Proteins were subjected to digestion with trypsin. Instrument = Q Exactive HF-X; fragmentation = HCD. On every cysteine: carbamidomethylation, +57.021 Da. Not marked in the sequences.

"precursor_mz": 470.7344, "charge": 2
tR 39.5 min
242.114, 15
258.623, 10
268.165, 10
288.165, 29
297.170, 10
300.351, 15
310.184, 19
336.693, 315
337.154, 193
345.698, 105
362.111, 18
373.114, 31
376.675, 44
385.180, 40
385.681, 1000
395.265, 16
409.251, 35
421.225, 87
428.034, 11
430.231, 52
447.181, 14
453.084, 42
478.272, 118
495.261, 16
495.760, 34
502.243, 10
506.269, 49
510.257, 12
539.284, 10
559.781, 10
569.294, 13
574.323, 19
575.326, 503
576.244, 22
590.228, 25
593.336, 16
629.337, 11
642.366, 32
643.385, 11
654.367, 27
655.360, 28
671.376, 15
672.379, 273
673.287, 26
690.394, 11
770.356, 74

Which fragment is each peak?
b3 268.165
y5-98^2 288.165
y2 310.184
y6-98^2 336.693
y5^2 337.154
int. PPS(ph) 362.111
y6-18^2 376.675
y6^2 385.681
y3 409.251
y4-98 478.272
y5-98 575.326
y4 576.244
y6-98 672.379
y6 770.356

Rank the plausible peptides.
GLPPS(ph)VER(+6)
ID confidence: confident

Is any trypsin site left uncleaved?
Count: 0.

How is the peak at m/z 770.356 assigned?
The ion at m/z 770.356 is y6, corresponding to the last 6 residues (PPSVER), charge 1+.

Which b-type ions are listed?
b3.

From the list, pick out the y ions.
y2, y3, y4, y5 and y6.